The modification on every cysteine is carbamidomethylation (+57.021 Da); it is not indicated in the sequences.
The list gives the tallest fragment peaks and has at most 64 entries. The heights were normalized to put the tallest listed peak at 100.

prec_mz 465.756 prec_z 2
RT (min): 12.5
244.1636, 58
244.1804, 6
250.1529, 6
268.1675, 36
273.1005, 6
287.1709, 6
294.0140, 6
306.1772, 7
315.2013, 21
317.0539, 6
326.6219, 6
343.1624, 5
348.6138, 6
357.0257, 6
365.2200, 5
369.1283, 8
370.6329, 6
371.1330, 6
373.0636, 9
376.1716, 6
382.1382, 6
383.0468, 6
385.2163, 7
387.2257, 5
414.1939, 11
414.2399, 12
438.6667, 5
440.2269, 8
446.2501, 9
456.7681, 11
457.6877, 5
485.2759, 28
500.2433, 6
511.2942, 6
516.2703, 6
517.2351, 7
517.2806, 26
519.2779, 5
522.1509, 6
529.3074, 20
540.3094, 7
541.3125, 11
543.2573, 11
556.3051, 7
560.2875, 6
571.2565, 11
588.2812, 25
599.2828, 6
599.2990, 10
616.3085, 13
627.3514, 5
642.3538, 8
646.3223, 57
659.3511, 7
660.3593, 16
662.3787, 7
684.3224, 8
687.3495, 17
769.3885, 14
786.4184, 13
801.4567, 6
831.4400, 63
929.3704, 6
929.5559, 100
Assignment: (ac)-MATAKAAPK (confidence 75%)
Peak identities:
ion	m/z
y2	244.1636
y3	315.2013
b6	616.3085
b7	687.3495
b6-NH3	599.2828
a7	659.3511

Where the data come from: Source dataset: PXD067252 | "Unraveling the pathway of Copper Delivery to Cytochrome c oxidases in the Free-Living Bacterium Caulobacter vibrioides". The sample comes from Caulobacter vibrioides NA1000. Sample conditions: strain: NA1000; material: whole cells. Protein cleavage by trypsin. Tandem mass spectra were obtained on timsTOF Pro.